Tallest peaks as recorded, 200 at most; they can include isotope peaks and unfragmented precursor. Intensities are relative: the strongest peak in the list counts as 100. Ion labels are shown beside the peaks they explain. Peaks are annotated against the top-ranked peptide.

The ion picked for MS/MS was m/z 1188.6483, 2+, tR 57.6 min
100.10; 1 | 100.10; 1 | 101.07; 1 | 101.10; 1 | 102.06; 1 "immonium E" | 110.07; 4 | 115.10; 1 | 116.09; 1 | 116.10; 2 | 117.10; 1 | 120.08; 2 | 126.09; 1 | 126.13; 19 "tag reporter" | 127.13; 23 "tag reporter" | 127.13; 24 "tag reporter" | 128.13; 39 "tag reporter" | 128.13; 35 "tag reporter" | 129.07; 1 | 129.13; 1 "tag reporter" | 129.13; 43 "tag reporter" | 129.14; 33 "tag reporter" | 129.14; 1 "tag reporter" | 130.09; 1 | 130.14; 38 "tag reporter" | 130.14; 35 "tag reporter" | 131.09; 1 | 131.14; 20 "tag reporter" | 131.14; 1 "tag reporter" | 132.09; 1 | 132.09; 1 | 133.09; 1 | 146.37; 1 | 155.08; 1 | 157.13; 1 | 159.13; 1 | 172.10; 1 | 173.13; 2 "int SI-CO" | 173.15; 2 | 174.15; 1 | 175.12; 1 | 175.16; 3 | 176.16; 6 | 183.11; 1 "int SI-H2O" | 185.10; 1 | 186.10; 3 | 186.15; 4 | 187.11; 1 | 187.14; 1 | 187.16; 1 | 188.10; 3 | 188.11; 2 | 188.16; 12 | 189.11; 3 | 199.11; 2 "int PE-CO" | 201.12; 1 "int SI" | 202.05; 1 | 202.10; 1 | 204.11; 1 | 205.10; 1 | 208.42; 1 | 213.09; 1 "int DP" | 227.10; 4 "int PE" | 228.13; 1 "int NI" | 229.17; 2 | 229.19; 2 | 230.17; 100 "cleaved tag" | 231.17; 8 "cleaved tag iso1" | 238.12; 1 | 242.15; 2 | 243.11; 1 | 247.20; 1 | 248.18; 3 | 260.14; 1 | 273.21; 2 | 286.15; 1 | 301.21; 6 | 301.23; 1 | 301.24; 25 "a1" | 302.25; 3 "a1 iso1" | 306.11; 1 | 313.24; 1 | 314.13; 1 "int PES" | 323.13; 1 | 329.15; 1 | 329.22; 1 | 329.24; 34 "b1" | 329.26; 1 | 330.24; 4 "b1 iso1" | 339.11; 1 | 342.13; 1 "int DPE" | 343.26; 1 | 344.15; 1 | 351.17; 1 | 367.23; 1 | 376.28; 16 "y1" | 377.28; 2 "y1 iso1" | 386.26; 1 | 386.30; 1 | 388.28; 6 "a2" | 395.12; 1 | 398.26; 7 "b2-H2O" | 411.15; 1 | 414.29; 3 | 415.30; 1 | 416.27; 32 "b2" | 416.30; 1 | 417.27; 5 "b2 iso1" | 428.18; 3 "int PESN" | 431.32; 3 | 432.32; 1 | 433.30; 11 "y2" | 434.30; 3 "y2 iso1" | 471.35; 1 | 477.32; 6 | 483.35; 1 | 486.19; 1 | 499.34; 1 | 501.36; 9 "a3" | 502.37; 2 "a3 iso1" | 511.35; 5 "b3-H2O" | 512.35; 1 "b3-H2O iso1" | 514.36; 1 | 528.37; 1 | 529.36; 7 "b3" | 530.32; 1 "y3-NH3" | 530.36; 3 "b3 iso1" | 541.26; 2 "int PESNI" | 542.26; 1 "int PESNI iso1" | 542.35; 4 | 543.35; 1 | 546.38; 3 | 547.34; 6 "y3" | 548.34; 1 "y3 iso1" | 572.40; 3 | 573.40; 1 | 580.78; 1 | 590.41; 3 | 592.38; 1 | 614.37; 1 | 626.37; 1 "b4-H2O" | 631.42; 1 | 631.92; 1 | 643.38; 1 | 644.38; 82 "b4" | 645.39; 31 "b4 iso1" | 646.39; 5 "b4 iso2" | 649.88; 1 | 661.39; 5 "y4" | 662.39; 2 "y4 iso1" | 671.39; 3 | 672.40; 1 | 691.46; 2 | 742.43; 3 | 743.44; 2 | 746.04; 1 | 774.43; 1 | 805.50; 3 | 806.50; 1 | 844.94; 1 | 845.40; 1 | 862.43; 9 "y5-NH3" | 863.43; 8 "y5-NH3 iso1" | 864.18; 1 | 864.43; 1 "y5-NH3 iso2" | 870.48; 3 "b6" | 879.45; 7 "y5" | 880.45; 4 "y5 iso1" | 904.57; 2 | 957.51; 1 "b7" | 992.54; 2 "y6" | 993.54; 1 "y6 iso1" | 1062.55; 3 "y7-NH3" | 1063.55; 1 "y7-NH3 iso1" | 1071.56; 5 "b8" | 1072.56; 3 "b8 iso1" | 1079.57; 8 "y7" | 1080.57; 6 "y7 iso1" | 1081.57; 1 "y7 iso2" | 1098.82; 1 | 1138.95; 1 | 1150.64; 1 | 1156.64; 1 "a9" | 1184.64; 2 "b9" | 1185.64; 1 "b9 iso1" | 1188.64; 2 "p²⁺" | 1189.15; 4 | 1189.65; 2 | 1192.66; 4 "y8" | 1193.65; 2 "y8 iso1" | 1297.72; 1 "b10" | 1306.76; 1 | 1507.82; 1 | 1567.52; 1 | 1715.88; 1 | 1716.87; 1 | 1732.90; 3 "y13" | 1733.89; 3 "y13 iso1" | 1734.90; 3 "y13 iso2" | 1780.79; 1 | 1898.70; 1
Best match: [TMT6plex]-VSIDPESNIISIW[Dioxidation]NNGK[TMT6plex]
Match probability: 90%
Mods: a TMT 6/10/11-plex tag on the N-terminus, dioxidation on W13 and a TMT 6/10/11-plex tag on K17
Intensity explained: 82%
Cleavages seen: 15 of 16
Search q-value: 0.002
Protein: DNA topoisomerase 2-beta (Top2b, Q64511)
Location: 116-132
Organism: Mus musculus
Measured neutral mass: 2375.282 Da
Residues whose order the peaks leave open: P5-E6

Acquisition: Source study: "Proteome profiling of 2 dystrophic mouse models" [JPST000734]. The sample was taken from Mus musculus. The sample: strain: C57BL/6 background; material: tibialis anterior muscle; health: mixed: healthy and Duchenne muscular dystrophy models; time: 16 weeks of age; multiplexed genotypes: wild type, mdx, mdx52 (3 mice each); fraction: IEF fraction 39. Cleavage enzyme: trypsin. Fragmentation by HCD; spectra measured on Q Exactive.